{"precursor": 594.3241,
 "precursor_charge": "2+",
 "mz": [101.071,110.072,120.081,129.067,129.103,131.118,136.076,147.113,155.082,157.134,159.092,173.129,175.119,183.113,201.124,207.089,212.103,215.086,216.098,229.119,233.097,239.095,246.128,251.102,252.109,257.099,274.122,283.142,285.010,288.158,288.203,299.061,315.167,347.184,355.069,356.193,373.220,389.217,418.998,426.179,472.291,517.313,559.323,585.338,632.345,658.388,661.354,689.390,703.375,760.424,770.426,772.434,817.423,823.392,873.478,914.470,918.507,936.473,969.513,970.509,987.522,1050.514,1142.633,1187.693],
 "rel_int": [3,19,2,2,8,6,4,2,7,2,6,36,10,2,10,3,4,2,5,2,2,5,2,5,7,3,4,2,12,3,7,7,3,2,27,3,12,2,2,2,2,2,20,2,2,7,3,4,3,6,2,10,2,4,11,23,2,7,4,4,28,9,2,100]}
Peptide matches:
1) TVNTNVSVPTR | 99%
Modified residues: none
Formula: C49H86N16O18
Calculated mass: 1186.6306 Da
Precursor mass error: +2.6 ppm
Share of listed intensity explained: 32%
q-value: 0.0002
Source protein: Regulator of chromosome condensation (Tb11.01.2100, Q383P6)
Protein positions: 245-255
Organism: Trypanosoma brucei
Measured neutral mass: 1186.634 Da
Order not shown by the fragments: T1-V2, P9-T10
Fragment annotation:
a2: 173.129
y1: 175.119
b2-H2O: 183.113
b2: 201.124
b3: 315.167
y3-NH3: 356.193
y3: 373.220
y4: 472.291
y5: 559.323
y6: 658.388
y7: 772.434
y8: 873.478
y9-H2O: 969.513
y9-H2O 13C: 970.509
y9: 987.522

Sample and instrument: The sample was prepared from Trypanosoma brucei. The sample: material: cells; time: bloodstream form. Protein cleavage by trypsin. Recorded on Q Exactive. Where isotope peaks gave a fragment's charge, it was converted to its singly charged m/z.